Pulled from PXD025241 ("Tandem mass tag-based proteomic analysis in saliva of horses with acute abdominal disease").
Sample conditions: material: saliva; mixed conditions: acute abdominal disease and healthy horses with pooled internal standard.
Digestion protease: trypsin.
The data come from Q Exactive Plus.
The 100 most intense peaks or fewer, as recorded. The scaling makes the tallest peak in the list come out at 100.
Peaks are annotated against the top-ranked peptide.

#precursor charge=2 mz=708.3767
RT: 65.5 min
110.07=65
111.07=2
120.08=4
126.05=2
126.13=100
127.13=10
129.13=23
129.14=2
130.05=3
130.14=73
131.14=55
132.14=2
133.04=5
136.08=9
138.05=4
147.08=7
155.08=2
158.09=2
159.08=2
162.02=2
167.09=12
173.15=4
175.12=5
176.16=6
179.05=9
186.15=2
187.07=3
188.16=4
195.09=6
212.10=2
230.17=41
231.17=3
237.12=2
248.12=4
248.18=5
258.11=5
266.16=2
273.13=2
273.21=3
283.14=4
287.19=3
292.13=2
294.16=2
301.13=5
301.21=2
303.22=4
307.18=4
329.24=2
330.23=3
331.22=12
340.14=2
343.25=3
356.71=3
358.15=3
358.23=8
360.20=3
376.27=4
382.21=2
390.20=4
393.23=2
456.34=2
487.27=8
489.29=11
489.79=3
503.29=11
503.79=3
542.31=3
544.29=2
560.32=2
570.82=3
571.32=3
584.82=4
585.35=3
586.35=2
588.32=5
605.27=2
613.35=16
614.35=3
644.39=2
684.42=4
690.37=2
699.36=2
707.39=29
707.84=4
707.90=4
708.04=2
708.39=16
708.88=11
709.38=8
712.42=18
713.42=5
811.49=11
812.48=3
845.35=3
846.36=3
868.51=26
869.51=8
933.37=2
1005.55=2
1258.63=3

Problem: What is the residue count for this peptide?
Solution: It contains 11 residues.

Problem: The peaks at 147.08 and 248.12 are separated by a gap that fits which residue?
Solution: For a gap of 101.04, the match is threonine (T), with residue mass 101.05.

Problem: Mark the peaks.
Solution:
  110.07 imm. H
  111.07 imm. H M+1
  126.13 reporter
  127.13 reporter
  129.13 reporter
  129.14 reporter
  130.14 reporter
  131.14 reporter
  132.14 reporter M+1
  136.08 imm. Y
  147.08 y1
  167.09 internal-GH-CO
  195.09 internal-GH
  212.10 internal-PN
  230.17 intact tag
  231.17 intact tag M+1
  248.12 y2
  273.13 internal-HY-CO
  283.14 internal-PNA
  294.16 internal-VGH
  301.13 internal-HY
  303.22 a1
  331.22 b1
  358.15 internal-GHY
  382.21 internal-PNAV
  503.29 b8²⁺
  503.79 b8²⁺ M+1
  542.31 b3
  584.82 b9²⁺
  585.35 a4
  586.35 a4 M+1
  605.27 y5
  613.35 b4
  614.35 b4 M+1
  712.42 b5
  713.42 b5 M+1
  811.49 b6
  868.51 b7
  869.51 b7 M+1

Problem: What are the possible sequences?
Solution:
1) [+229.1629]-TPNAVVGHYTQ (prob. 0.99)